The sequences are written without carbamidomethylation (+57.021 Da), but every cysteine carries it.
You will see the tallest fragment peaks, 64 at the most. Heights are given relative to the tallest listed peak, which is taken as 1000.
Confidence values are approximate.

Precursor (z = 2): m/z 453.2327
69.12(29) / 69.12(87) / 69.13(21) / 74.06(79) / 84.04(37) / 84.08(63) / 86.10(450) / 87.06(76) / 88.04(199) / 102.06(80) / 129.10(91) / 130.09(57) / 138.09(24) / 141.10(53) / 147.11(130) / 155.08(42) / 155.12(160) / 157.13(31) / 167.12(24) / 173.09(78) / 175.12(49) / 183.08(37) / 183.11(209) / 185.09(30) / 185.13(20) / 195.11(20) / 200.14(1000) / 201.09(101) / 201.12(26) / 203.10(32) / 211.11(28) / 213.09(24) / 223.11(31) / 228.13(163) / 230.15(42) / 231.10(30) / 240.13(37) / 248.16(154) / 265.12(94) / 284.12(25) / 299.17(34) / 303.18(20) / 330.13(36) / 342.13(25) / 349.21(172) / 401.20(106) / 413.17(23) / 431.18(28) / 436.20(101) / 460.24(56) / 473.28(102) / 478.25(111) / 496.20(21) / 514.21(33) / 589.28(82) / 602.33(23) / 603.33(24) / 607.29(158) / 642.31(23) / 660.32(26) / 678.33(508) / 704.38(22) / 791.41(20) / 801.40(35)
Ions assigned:
147.11 → y1
248.16 → y2
349.21 → y3
478.25 → y4
607.29 → y5
678.33 → y6
791.41 → y7
228.13 → b2
299.17 → b3
129.10 → y1-18
130.09 → y1-17
230.15 → y2-18
460.24 → y4-18
589.28 → y5-18
660.32 → y6-18
211.11 → b2-17
87.06 → a1
200.14 → a2
157.13 → int LA-28
173.09 → int AE-28
183.08 → int AE-18
185.09 → int TT-18
185.13 → int LA
201.09 → int AE
203.10 → int TT
213.09 → int ET-18
231.10 → int ET
330.13 → int AEE
431.18 → int AEET
74.06 → imm. T
84.04 → imm. E-18
84.08 → imm. K-17
86.10 → imm. L/I
102.06 → imm. E
Best match: NLAEETTK
Probability: 0.99
Molecular formula: C37H64N10O16; Monoisotopic mass: 904.4502 Da; Matched intensity: 71%; Cleavages seen: 7 of 7; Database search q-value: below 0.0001; Protein match: ATP synthase-coupling factor 6, mitochondrial (atp5pf, Q6NYF7); Position in protein: 73-80; Measured neutral mass: 904.451 Da; Order not shown by the fragments: none

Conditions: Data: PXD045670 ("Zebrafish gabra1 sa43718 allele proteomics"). Sampled organism(s): Danio rerio. Conditions of this sample: material: whole brain homogenate. Cleavage enzyme: trypsin. The instrument was Q Exactive.